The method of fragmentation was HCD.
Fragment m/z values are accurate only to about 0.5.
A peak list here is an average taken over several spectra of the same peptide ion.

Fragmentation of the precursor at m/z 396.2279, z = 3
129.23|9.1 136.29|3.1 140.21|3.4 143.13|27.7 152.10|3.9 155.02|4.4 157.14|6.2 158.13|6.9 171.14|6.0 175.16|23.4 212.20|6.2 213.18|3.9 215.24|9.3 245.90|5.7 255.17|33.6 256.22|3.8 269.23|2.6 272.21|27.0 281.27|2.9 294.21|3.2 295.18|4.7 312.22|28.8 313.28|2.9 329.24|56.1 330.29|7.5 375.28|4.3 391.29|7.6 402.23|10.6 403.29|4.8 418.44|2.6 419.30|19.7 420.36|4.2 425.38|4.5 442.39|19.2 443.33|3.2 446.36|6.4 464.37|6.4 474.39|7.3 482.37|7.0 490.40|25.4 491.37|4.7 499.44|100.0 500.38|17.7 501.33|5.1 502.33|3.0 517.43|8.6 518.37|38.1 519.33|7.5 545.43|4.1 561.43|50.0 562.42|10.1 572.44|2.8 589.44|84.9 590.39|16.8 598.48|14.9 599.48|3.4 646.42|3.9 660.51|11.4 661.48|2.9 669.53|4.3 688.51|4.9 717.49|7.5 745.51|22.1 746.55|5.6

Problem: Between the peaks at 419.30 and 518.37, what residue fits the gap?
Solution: That is a gap of 99.07, so it matches valine (V) (residue mass 99.07).

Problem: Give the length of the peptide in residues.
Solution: The peptide is 11 residues long.

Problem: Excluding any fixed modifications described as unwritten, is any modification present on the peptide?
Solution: The answer is no.

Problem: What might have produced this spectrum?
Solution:
#1 DRFVAVGLGPR (confidence 99%)

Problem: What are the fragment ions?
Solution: 175.16 [y1]; 272.21 [b2 or y2]; 312.22 [y3-NH3]; 329.24 [y3]; 391.29 [a3]; 402.23 [b3-NH3]; 419.30 [b3]; 420.36 [b3 iso1]; 425.38 [y4-NH3]; 442.39 [y4]; 443.33 [y4 iso1]; 490.40 [a4]; 499.44 [y5]; 518.37 [b4]; 519.33 [b4 iso1]; 589.44 [b5]; 590.39 [b5 iso1]; 598.48 [y6]; 599.48 [y6 iso1]; 669.53 [y7]; 688.51 [b6]; 745.51 [b7]; 746.55 [b7 iso1]

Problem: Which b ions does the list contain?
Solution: b3, b4, b5, b6 and b7.